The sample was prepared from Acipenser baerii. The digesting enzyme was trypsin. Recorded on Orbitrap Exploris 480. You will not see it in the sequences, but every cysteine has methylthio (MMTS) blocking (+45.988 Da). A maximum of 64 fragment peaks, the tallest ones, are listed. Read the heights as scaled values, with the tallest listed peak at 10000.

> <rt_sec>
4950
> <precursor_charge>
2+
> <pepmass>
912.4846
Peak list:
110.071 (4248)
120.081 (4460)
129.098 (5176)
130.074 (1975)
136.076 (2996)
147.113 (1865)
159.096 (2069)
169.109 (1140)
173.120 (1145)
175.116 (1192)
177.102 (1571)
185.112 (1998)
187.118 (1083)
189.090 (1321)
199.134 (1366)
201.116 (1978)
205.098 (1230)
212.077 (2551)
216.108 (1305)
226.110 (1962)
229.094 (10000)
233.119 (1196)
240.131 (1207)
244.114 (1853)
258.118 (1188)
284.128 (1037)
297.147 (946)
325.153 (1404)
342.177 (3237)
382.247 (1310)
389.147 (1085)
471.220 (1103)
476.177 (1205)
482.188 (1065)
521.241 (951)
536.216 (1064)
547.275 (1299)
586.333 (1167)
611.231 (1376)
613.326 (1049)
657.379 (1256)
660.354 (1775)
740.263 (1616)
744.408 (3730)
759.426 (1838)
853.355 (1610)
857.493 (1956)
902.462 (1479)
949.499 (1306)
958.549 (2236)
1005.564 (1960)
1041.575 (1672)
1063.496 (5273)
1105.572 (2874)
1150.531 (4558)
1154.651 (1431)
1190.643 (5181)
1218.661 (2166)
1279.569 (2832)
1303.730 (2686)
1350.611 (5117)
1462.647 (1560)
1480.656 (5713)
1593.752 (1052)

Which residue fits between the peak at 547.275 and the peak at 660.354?
A residue mass of 113.084, that of leucine or isoleucine (L/I), matches the observed gap of 113.079.

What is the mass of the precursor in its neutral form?
The expression (m/z − 1.00728) × 2 evaluates to 1822.955 Da.

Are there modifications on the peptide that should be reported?
No.

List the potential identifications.
STGQFLGQFVVLEVDGK
Estimated confidence: near certain

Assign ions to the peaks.
1190.643 = y11, 120.081 = immonium F, 1303.730 = y12, 1005.564 = y9, 147.113 = y1, 759.426 = y7, 660.354 = y6, 189.090 = b2, 547.275 = y5, 521.241 = b5

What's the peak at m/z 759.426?
m/z 759.426 represents y7, namely the last 7 residues (VLEVDGK), charge 1+.

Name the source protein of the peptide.
Sex hormone-binding globulin (EOD39_19403, A0A444UYB6, Acipenser ruthenus), residues 125 to 141.